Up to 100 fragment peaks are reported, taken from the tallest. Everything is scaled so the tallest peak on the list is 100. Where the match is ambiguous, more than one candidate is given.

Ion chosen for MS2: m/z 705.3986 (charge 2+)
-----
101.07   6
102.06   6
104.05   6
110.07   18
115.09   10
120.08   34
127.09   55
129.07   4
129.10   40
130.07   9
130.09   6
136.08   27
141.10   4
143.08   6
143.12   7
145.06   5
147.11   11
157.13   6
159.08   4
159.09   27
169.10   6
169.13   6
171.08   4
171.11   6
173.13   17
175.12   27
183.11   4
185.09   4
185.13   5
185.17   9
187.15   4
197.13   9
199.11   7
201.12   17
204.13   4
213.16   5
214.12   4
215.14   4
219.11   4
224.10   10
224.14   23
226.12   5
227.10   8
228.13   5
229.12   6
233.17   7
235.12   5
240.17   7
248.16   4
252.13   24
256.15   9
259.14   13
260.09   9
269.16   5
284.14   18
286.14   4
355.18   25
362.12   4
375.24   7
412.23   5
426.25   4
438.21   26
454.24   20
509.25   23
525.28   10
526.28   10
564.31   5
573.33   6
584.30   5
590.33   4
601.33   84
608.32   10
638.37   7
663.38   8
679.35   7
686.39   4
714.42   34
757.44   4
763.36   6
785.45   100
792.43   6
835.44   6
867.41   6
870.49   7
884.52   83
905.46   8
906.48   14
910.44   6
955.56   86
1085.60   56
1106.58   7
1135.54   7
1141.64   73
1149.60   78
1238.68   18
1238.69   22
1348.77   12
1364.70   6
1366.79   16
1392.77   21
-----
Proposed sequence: K[Carbamyl]PWAVAIPELSR
Reliability: 90%
Also possible: -
Formula: C65H104N18O17
Monoisotopic mass: 1408.7827 Da
Share of listed intensity explained: 52%
Backbone bonds with an ion: 9 of 11
Protein match: 2-succinyl-5-enolpyruvyl-6-hydroxy-3-cyclohexene-1-carboxylate synthase (menD, A0AB37VNG9)
Species: Enterobacter cloacae
Neutral mass: 1408.783 Da
Fragment ions:
imm E: 102.06
int AV-CO: 143.12
int AI-CO: 157.13
imm W: 159.09
int AV: 171.11
int LS-CO: 173.13
y1: 175.12
int LS-H2O: 183.11
int AI: 185.13
int PE-CO: 199.11
int LS: 201.12
int PE: 227.10
b2-NH3: 252.13
int PW-CO: 256.15
b2: 269.16
int PW: 284.14
int PWA: 355.18
y3: 375.24
b3-NH3: 438.21
b4-NH3: 509.25
int PWAVA: 525.28
b4: 526.28
y5-NH3: 584.30
y5: 601.33
b5-NH3: 608.32
int PWAVAI: 638.37
b6-NH3: 679.35
y6: 714.42
y7: 785.45
y8: 884.52
y9: 955.56
y10: 1141.64
y11: 1238.69

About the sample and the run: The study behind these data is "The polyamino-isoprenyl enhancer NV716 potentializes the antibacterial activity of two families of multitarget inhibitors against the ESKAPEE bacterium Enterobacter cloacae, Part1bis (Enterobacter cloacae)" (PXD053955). Species sampled: Enterobacter cloacae. Conditions of this sample: strain: ATCC 23355; material: cell lysate; extract: streptavidin enrichment of click-labelled proteins. Enzyme: trypsin. The experiment used Q Exactive Plus as its mass spectrometer. Note that fragments of known charge are reported as if singly charged.